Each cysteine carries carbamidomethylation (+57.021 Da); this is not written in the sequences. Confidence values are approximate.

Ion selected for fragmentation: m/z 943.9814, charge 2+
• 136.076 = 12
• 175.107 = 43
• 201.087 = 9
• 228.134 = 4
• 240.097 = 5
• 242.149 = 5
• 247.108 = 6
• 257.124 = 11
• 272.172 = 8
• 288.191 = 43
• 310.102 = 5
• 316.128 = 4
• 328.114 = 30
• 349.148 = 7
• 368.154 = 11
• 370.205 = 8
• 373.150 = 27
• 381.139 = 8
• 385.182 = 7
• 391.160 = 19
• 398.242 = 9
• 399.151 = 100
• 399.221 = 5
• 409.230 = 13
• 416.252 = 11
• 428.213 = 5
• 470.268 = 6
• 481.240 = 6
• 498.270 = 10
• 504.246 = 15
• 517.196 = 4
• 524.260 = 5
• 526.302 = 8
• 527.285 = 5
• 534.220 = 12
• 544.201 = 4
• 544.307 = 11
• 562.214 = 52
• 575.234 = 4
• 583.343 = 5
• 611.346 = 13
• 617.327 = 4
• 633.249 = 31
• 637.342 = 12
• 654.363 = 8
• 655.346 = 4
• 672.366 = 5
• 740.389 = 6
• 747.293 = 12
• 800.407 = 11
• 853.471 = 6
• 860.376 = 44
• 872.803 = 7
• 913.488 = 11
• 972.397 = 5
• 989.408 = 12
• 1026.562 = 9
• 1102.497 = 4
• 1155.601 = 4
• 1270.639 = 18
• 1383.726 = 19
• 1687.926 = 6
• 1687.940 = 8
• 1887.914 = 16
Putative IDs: {"[Formyl]-FASGIIDELLYLDHPR": 0.85}
Theoretical neutral mass: 1885.9574 Da
Error: -4.9 ppm
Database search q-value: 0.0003
Stretches of unproven order: F1-A2, S3-G4, D7-E8, P15-R16
Peak identities:
• 136.076 = 12 imm Y
• 175.107 = 43 unknown
• 201.087 = 9 unknown
• 228.134 = 4 unknown
• 240.097 = 5 unknown
• 242.149 = 5 unknown
• 247.108 = 6 b2
• 257.124 = 11 unknown
• 272.172 = 8 y2
• 288.191 = 43 unknown
• 310.102 = 5 unknown
• 316.128 = 4 b3-H2O
• 328.114 = 30 unknown
• 349.148 = 7 unknown
• 368.154 = 11 unknown
• 370.205 = 8 unknown
• 373.150 = 27 b4-H2O
• 381.139 = 8 unknown
• 385.182 = 7 unknown
• 391.160 = 19 b4
• 398.242 = 9 unknown
• 399.151 = 100 unknown
• 399.221 = 5 int. GIID
• 409.230 = 13 y3
• 416.252 = 11 unknown
• 428.213 = 5 unknown
• 470.268 = 6 unknown
• 481.240 = 6 unknown
• 498.270 = 10 unknown
• 504.246 = 15 b5
• 517.196 = 4 unknown
• 524.260 = 5 y4
• 526.302 = 8 unknown
• 527.285 = 5 unknown
• 534.220 = 12 unknown
• 544.201 = 4 unknown
• 544.307 = 11 unknown
• 562.214 = 52 unknown
• 575.234 = 4 unknown
• 583.343 = 5 unknown
• 611.346 = 13 unknown
• 617.327 = 4 b6
• 633.249 = 31 unknown
• 637.342 = 12 y5
• 654.363 = 8 unknown
• 655.346 = 4 unknown
• 672.366 = 5 unknown
• 740.389 = 6 y12-NH3^2+
• 747.293 = 12 unknown
• 800.407 = 11 y6
• 853.471 = 6 unknown
• 860.376 = 44 unknown
• 872.803 = 7 unknown
• 913.488 = 11 y7
• 972.397 = 5 unknown
• 989.408 = 12 unknown
• 1026.562 = 9 y8
• 1102.497 = 4 unknown
• 1155.601 = 4 unknown
• 1270.639 = 18 y10
• 1383.726 = 19 y11
• 1687.926 = 6 unknown
• 1687.940 = 8 unknown
• 1887.914 = 16 unknown

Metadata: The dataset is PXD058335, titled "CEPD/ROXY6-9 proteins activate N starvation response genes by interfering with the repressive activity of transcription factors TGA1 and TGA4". Species of origin: Arabidopsis thaliana. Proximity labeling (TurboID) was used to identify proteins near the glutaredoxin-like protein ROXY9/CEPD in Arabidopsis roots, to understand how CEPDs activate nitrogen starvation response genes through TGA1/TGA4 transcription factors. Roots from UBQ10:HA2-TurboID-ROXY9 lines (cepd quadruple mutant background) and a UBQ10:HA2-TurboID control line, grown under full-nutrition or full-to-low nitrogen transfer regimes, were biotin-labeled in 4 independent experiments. The digesting enzyme was trypsin. The instrument was Q Exactive HF. Peaks come from MaxQuant's processed lists, in which most multiply charged fragments are given as 1+.